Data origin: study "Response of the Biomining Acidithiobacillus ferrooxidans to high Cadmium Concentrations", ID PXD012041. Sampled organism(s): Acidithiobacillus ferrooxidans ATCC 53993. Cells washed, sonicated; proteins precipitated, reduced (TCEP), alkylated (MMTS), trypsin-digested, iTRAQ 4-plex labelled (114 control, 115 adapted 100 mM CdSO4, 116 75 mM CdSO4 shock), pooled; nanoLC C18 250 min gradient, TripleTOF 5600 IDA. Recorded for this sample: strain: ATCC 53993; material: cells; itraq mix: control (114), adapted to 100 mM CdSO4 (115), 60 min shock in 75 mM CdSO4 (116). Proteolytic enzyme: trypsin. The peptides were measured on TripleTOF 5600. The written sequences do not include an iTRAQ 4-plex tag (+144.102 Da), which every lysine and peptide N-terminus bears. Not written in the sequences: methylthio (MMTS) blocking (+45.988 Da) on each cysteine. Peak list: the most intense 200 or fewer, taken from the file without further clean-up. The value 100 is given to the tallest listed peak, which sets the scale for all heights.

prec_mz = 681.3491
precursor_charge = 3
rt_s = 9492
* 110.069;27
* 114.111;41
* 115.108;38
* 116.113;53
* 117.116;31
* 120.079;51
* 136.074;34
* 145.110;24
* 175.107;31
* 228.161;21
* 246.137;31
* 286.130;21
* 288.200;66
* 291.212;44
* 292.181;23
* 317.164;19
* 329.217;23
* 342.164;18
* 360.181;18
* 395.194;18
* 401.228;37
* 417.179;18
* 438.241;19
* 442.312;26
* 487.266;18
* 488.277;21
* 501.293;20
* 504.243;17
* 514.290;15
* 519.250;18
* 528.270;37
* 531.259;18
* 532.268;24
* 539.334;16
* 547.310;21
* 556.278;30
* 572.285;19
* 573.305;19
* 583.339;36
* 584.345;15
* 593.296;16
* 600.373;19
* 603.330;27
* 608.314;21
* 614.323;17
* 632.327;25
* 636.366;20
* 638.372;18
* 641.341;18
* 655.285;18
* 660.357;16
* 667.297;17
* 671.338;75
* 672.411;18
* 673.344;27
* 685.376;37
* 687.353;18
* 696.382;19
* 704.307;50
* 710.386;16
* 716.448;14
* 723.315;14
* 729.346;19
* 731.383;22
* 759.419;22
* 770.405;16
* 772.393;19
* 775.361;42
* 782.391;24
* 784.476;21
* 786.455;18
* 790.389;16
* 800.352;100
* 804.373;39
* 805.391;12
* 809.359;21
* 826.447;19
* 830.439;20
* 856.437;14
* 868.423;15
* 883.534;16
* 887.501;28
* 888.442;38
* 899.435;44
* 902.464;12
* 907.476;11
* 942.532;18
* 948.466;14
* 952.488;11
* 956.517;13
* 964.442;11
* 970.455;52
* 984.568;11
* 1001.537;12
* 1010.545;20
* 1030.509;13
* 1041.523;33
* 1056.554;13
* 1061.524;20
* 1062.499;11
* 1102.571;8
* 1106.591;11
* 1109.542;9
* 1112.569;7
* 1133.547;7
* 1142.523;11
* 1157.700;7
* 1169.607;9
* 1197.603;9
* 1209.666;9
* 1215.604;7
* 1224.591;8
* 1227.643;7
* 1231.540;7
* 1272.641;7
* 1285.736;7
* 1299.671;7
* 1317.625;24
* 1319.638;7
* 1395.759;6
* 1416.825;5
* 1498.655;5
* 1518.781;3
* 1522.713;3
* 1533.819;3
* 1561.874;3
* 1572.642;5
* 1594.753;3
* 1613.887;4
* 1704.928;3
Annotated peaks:
288.200  y2 +LR
532.268  y4 +ED
704.307  y6 +GD
775.361  y7 +A
888.442  y8 +L
1001.537  y9 +I
292.181  b1 +F
556.278  b3 +TY
800.352  b5 +DE
899.435  b6 +V
970.455  b7 +A
528.270  y10-NH3++
120.079  imm. F
136.074  imm. Y
145.110  tag ion
114.111  tag reporter
115.108  tag reporter
116.113  tag reporter
117.116  tag reporter
Candidates:
- FTYDEVAAILAGDEDLR (0.99)
PTMs: only the fixed ones; Calculated monoisotopic mass: 2041.0126 Da; Share of listed intensity explained: 30%; Bonds covered: 11 of 16; Protein match: Ribonuclease R (vacB, B7JBZ2); Organism: Acidithiobacillus ferrooxidans; Measured neutral mass: 2041.025 Da